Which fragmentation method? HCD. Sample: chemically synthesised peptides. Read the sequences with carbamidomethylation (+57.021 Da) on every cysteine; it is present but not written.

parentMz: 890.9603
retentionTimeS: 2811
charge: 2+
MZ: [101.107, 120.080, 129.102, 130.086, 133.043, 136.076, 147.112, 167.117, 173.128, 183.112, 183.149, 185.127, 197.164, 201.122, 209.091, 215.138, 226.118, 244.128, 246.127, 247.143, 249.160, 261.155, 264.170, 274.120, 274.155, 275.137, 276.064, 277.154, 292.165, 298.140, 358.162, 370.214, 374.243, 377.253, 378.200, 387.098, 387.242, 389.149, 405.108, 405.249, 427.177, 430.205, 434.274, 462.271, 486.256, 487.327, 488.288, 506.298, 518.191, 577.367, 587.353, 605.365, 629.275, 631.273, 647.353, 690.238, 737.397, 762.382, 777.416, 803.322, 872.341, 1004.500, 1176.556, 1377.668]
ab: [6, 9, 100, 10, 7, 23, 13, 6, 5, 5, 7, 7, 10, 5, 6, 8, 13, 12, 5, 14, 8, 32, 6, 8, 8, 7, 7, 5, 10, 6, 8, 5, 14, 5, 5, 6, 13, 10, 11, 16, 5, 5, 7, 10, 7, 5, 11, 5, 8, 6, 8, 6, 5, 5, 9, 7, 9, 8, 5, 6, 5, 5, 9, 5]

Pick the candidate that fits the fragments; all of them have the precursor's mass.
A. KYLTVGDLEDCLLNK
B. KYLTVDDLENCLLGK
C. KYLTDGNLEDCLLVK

Option A.

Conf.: very high, 99%
Assigned peaks:
147.112: y1+ +K
261.155: y2+ +N
374.243: y3+ +L
487.327: y4+ +L
647.353: y5+ +C
762.382: y6+ +D
1004.500: y8+ +LE
1176.556: y10+ +GD
292.165: b2+ +KY
405.249: b3+ +L
506.298: b4+ +T
605.365: b5+ +V
777.416: b7+ +GD
129.102: y1-H2O+
130.086: y1-NH3+
244.128: y2-NH3+
274.155: b2-H2O+
275.137: b2-NH3+
387.242: b3-H2O+
488.288: b4-H2O+
587.353: b5-H2O+
101.107: a1+
264.170: a2+
377.253: a3+
577.367: a5+
358.162: int(DLE)
378.200: int(YLT)
387.098: int(EDC-H2O)
389.149: int(DCL)
405.108: int(EDC)
518.191: int(LEDC)
133.043: Imm-C(cam)
136.076: Imm-Y